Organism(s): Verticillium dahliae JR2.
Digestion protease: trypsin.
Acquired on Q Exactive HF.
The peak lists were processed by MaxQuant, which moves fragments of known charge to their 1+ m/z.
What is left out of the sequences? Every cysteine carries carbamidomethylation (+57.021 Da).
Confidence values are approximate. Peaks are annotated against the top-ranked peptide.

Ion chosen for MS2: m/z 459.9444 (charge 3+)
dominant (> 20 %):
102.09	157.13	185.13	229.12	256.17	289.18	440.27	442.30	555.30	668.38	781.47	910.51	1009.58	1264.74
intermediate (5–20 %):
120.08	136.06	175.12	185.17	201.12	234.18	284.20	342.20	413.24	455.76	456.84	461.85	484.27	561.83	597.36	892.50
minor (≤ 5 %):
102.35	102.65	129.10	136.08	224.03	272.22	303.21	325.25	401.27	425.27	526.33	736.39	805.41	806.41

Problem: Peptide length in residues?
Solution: Residues: 12.

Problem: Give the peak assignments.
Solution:
| m/z | ion |
|---|---|
| 175.12 | y1 |
| 303.21 | y2 |
| 440.27 | y3 |
| 555.30 | y4 |
| 668.38 | y5 |
| 781.47 | y6 |
| 910.51 | y7 |
| 455.76 | y7^2 |
| 1009.58 | y8 |
| 561.83 | y9^2 |
| 1264.74 | y11 |
| 185.13 | b2 |
| 256.17 | b3 |
| 597.36 | b6 |
| 892.50 | y7-H2O |
| 157.13 | a2 |
| 201.12 | internal VE-CO |
| 229.12 | internal VE |
| 284.20 | internal AIV |
| 342.20 | internal IVE |

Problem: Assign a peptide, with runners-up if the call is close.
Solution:
1. LAAIVEIIDHKR, 0.99

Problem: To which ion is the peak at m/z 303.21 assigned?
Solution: The peak at m/z 303.21 comes from y2, that is, the last 2 residues (KR), charge 1+.

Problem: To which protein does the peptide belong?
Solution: Large ribosomal subunit protein eL14 domain-containing protein (BJF96_g8771, A0A2J8E1S0), residues 32 to 43.

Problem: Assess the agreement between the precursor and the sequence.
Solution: The theoretical m/z is 459.9453, which gives an error of -1.9 ppm.

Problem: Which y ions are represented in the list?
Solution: y1, y2, y3, y4, y5, y6, y7, y8, y9 and y11.